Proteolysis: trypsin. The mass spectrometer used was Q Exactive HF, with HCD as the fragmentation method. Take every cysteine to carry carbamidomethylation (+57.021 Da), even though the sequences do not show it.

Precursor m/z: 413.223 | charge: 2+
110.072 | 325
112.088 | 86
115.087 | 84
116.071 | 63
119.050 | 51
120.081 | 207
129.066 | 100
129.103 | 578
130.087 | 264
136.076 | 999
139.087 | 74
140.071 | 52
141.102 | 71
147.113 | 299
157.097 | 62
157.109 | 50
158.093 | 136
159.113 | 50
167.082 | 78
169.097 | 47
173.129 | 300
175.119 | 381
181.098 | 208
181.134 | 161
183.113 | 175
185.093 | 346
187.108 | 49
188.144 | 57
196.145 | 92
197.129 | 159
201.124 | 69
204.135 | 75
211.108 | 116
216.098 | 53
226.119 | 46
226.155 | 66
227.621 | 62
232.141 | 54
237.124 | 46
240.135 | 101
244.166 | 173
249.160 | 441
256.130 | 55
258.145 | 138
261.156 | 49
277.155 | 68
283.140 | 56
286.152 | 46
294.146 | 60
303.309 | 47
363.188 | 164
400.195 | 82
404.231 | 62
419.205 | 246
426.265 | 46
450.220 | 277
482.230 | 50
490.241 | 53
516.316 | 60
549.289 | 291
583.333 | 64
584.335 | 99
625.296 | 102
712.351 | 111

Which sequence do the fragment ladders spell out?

With a charge of 2+, the precursor at m/z 413.223 amounts to 824.431 Da as a neutral molecule.

y ions in order from the C-terminus, measured from water plus a proton (19.018):
y1 147.113: +128.095 = K
y3 363.188: +216.075 = possibly D + T, or E + S
y4 450.220: +87.032 = S
y5 549.289: +99.069 = V
y6 712.351: +163.062 = Y
MH+ minus the last y ion: 113.09 = L/I

Reading, N- to C-terminus: LYVS<216.075>K (unresolved stretches are given as masses). Read L as L or I.

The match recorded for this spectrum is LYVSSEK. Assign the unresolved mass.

Gap 216.075 -> SE (216.075)
Total: 824.428 Da calculated, 824.431 Da from the precursor.

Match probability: 99%
Matched peaks: 129.103 y1-18 | 130.087 y1-17 | 136.076 imm. Y | 147.113 y1 | 249.160 a2 | 258.145 y2-18 | 277.155 b2 | 363.188 y3 | 450.220 y4 | 549.289 y5 | 712.351 y6